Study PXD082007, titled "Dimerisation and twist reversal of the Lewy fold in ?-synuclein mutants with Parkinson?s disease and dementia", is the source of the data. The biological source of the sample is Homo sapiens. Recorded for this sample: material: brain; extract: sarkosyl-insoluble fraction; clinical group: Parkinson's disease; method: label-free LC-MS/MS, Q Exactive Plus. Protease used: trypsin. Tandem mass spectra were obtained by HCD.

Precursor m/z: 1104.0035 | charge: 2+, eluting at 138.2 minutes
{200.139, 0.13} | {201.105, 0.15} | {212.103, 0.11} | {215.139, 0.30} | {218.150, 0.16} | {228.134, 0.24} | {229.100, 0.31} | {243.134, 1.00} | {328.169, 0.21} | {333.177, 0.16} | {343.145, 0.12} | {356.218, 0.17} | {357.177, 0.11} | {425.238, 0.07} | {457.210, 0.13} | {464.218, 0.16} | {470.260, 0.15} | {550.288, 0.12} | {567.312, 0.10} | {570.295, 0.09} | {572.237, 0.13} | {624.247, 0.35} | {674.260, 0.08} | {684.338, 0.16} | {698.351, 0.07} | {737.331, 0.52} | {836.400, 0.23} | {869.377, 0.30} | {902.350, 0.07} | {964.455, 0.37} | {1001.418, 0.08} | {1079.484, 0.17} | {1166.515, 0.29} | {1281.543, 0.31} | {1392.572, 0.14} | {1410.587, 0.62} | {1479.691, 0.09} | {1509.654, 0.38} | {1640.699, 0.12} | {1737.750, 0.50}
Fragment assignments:
- 243.13: b2
- 1410.59: y13
- 737.33: y6
- 1737.75: y16
- 1509.65: y14
- 964.46: y9
- 624.25: y5
- 229.10: internal PM
- 1281.54: y12
- 215.14: a2
- 869.38: y16++
- 1166.52: y11
- 228.13: internal IN
- 836.40: y7
- 328.17: internal PMV
- 356.22: b3
- 1079.48: y10
- 333.18: y3
- 464.22: y4
- 218.15: y2
- 201.11: internal PM-CO
- 470.26: b4
- 1392.57: y13-H2O
- 200.14: y2-H2O
- 457.21: internal PMVE
- 572.24: internal PMVED
- 1640.70: y15
- 343.15: internal NPM
- 550.29: b5-NH3
- 212.10: internal NP
- 357.18: internal EIN
- 567.31: b5
- 698.35: b6
Interpretation: IEINPMVEDSDGAVLC(cam)MDAK
Confidence: very high
Lower-ranked matches: nothing close
Elemental formula: C91H151N23O34S3
Intensity explained: 93%
Cleavages seen: 16 of 19
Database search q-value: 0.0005
Protein match: Succinate--CoA ligase [ADP-forming] subunit beta, mitochondrial (SUCLA2, Q9P2R7)
Protein's organism: Homo sapiens
Observed mass: 2205.992 Da
Termini: one end was not made by the enzyme
Order taken from the database: I1-E2, G12-A13, A19-K20